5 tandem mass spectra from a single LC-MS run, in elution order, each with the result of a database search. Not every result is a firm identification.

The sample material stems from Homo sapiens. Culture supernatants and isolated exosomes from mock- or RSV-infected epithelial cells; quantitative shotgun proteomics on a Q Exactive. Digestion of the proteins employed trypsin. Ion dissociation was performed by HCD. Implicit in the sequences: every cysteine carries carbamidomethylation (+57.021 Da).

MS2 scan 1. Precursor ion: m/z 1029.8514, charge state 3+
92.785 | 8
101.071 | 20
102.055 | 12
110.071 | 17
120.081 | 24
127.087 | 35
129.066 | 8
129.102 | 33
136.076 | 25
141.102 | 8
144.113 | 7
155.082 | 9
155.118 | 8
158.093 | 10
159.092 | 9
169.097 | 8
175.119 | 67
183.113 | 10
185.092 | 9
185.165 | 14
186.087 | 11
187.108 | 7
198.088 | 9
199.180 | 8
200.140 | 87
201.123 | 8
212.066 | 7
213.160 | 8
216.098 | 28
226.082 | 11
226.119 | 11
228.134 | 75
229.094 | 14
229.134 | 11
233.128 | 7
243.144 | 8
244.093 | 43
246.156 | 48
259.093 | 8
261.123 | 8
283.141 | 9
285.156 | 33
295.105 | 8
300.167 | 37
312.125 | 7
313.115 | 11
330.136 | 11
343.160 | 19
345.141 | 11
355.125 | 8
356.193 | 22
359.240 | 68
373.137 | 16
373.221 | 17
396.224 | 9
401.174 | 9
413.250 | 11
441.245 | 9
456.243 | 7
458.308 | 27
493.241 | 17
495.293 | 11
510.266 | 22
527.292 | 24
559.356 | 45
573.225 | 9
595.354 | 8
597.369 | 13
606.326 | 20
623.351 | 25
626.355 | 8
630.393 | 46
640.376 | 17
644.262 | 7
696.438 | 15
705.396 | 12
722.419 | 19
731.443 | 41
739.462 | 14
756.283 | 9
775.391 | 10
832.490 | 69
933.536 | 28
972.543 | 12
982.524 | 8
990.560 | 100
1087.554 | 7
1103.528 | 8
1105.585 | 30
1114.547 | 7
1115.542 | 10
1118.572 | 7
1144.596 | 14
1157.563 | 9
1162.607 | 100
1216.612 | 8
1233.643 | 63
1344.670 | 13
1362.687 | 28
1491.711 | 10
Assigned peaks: y1 (175.119), y2 (246.156), y3 (359.240), y4 (458.308), y5 (559.356), y6 (630.393), y7 (731.443), y8 (832.490), y9 (933.536), y10 (990.560), y11 (1105.585), y12 (1162.607), y13 (1233.643), y14 (1362.687), y26^2 (1344.670), b5 (527.292), b6 (640.376), b9 (982.524), y1-NH3 (158.093), y10-H2O (972.543), y12-H2O (1144.596), y13-NH3 (1216.612), b5-NH3 (510.266), b6-NH3 (623.351), b7-NH3 (722.419), a2 (243.144), a3 (300.167), int. GA (129.066), int. TV-H2O (183.113), int. LV-CO (185.165), int. AN (186.087), int. NT-H2O (198.088), int. AK (200.140), int. TV (201.123), int. LV (213.160), int. NT (216.098), int. VQ (228.134), int. NN (229.094), int. QD (244.093), int. EE (259.093), int. VAN (285.156), int. VQD (343.160), int. TNE (345.141), int. NEE-H2O (355.125), int. NEE (373.137), int. LVQD (456.243), immonium Q (101.071), immonium E (102.055)
Proposed peptide: (+43.01)-NIGAKLVQDVANNTNEEAGDGTTTATVLAR via the M+1 peak - fairly confident
Modifications: carbamylation on the N-terminus | Molecular formula: C126H212N40O50 | Calculated mass: 3085.5276 Da | Taxon: Homo sapiens | Observed mass: 3086.532 Da (M+1 peak) | Order not shown by the fragments: N1-A4, V7-D9, V10-E16

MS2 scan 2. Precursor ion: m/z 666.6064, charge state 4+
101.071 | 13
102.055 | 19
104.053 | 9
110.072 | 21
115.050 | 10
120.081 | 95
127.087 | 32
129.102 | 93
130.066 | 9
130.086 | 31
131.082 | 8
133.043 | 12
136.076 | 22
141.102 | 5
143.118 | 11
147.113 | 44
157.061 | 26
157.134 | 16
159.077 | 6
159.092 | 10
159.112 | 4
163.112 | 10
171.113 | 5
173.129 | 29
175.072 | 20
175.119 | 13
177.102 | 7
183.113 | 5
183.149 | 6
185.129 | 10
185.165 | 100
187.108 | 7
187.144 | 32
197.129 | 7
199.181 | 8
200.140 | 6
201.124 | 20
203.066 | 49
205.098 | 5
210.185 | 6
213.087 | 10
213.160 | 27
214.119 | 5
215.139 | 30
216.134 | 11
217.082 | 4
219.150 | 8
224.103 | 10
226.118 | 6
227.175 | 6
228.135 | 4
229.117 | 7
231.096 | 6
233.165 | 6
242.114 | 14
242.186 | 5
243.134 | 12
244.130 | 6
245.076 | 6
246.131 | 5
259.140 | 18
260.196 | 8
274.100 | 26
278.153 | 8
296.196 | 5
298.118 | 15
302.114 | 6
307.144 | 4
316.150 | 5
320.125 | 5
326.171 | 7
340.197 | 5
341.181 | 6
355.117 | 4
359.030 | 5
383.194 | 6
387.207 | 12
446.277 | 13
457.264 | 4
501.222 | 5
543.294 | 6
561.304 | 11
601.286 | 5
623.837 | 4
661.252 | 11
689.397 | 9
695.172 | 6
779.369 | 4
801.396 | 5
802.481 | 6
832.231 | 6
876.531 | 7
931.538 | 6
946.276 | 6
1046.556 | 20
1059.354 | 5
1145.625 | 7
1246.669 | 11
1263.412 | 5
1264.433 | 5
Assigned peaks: y1 (147.113), y2 (260.196), y3 (446.277), y4 (561.304), y5 (689.397), y6 (802.481), y7 (931.538), y8 (1046.556), y9 (1145.625), y10 (1246.669), y10^2 (623.837), y1-NH3 (130.086), y2-H2O (242.186), y4-H2O (543.294), y7-H2O^2 (457.264), a1 (129.102), int. TVD (316.150), int. DGF (320.125), immonium E (102.055), immonium F (120.081), immonium W (159.092)
Proposed peptide: (+43.01)-IVSKIDGDKDGFVTVDELKDWIK - fairly confident
Modifications: carbamylation on the N-terminus | Molecular formula: C120H191N29O39 | Calculated mass: 2662.3854 Da | Precursor error: +4.2 ppm | Taxon: Homo sapiens | Observed mass: 2662.396 Da | Order not shown by the fragments: I1-V13

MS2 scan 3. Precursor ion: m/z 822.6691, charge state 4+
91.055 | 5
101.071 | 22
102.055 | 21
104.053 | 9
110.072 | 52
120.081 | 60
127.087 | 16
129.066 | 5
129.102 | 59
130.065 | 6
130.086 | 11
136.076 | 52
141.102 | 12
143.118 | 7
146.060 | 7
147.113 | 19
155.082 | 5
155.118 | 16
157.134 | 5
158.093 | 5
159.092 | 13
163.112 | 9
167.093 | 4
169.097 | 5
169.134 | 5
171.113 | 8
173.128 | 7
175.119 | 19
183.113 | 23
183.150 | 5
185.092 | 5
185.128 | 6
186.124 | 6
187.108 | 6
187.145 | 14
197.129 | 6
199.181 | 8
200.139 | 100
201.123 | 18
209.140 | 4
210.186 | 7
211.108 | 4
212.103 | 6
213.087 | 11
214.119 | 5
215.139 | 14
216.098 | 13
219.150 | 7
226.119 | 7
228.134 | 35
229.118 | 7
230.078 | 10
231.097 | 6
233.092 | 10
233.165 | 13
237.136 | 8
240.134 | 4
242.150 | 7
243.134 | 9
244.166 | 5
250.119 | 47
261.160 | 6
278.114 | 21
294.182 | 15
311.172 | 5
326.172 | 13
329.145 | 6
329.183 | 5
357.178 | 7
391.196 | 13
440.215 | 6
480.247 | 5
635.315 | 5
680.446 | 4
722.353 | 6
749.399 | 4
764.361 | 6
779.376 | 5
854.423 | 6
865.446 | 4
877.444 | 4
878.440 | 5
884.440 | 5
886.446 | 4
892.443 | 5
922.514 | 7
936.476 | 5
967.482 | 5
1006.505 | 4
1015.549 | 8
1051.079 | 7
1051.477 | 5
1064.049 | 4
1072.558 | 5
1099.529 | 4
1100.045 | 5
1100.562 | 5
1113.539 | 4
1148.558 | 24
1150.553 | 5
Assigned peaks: y1 (147.113), y2 (294.182), y4 (480.247), y6 (722.353), y8 (936.476), y10 (1148.558), y1-H2O (129.102), y1-NH3 (130.086), int. INT-H2O (311.172), int. INT (329.183), immonium Q (101.071), immonium E (102.055), immonium H (110.072), immonium F (120.081), immonium Y (136.076)
Proposed peptide: (+43.01)-NIETIINTFHQYSVKLGHPDTLNQGEFK via the M+1 peak - tentative
Observed mass: 3286.647 Da (M+1 peak)

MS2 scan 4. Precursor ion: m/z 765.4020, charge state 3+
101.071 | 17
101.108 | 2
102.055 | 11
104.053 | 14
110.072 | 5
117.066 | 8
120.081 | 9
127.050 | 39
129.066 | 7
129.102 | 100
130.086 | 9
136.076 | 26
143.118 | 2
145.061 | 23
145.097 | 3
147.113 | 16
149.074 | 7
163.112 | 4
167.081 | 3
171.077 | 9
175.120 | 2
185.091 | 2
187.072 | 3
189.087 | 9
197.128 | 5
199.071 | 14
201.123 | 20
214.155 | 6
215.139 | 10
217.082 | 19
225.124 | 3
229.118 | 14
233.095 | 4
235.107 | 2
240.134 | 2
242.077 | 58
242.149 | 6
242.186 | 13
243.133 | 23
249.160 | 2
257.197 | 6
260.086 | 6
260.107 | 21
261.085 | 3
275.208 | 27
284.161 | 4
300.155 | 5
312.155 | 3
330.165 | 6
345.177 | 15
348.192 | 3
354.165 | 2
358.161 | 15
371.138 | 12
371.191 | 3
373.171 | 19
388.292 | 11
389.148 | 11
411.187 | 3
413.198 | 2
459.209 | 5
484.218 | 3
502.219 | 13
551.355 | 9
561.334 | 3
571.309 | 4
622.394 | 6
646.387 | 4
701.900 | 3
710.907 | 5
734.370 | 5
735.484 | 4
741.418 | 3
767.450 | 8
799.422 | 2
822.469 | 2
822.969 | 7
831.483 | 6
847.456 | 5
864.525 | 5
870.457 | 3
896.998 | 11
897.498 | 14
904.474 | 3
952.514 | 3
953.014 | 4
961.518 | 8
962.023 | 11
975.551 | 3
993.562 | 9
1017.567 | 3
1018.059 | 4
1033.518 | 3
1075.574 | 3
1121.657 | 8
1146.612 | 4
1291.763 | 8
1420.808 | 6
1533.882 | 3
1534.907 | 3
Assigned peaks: y1 (147.113), y2 (275.208), y3 (388.292), y4 (551.355), y5 (622.394), y6 (735.484), y7 (864.525), y8 (993.562), y9 (1121.657), y9^2 (561.334), y11 (1291.763), y11^2 (646.387), y12 (1420.808), y12^2 (710.907), y13 (1533.882), y13^2 (767.450), y14^2 (831.483), y15^2 (896.998), y16^2 (961.518), y17^2 (1018.059), y18^2 (1075.574), b1 (145.061), b2 (260.086), b3 (373.171), b4 (502.219), y1-H2O (129.102), y1-NH3 (130.086), y2-H2O (257.197), y8-H2O (975.551), y12-H2O^2 (701.900), y14-H2O^2 (822.469), y14-NH3^2 (822.969), y16-H2O^2 (952.514), y16-NH3^2 (953.014), b2-H2O (242.077), a1 (117.066), a3 (345.177), int. EG (187.072), int. DL-CO (201.123), int. QI-CO (214.155), int. LE-CO (215.139), int. LE-H2O (225.124), int. DL (229.118), int. AY (235.107), int. QI (242.149), int. LK (242.186), int. LE (243.133), int. MQ (260.107), int. IEG (300.155), int. LAY (348.192), int. DLE (358.161), int. EMQ-H2O (371.138), int. QIE (371.191), int. EMQ (389.148), immonium Q (101.071), immonium K (101.108), immonium E (102.055), immonium M (104.053), immonium Y (136.076), y15^2 13C (897.498), y16^2 13C (962.023)
Proposed peptide: (+43.01)-TDLEMQIEGLKEELAYLKK - confident
Modifications: carbamylation on the N-terminus | Molecular formula: C101H168N24O34S | Calculated mass: 2293.1875 Da | Precursor error: -1.5 ppm | Taxon: Homo sapiens | Observed mass: 2293.184 Da | Order not shown by the fragments: G9-L10

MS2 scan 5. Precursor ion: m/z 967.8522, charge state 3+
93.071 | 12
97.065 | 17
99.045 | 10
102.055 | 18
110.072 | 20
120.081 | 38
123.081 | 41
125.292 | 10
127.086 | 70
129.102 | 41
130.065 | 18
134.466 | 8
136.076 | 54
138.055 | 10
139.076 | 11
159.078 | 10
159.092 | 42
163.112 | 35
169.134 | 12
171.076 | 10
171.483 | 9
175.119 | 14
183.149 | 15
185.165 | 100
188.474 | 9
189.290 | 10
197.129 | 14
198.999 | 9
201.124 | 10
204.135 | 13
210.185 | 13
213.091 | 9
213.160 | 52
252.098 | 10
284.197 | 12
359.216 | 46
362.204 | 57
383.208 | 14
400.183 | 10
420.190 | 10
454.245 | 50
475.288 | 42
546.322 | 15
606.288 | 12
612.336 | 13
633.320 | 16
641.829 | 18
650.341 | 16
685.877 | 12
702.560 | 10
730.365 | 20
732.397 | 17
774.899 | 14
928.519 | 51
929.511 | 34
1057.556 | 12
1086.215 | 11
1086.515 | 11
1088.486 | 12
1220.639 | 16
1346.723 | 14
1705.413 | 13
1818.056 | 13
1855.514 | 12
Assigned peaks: y2 (204.135), y4 (362.204), y5 (475.288), y6 (546.322), y7 (732.397), y9 (928.519), y10 (1057.556), y11 (1220.639), b2 (213.160), b3 (284.197), b6 (612.336), b11^2 (650.341), y1-H2O (129.102), b11-NH3^2 (641.829), a2 (185.165), int. PVW (383.208), int. ADNV (400.183), int. PVWA (454.245), immonium E (102.055), immonium Y (136.076), immonium W (159.092)
Proposed peptide: VIADNVKDWSK(+43.01)VVLAYEPVWAIGTGK - tentative / VIADNVK(+43.01)DWSKVVLAYEPVWAIGTGK - doubtful
The site of the modification is ambiguous.
Taxon: Homo sapiens | Observed mass: 2900.535 Da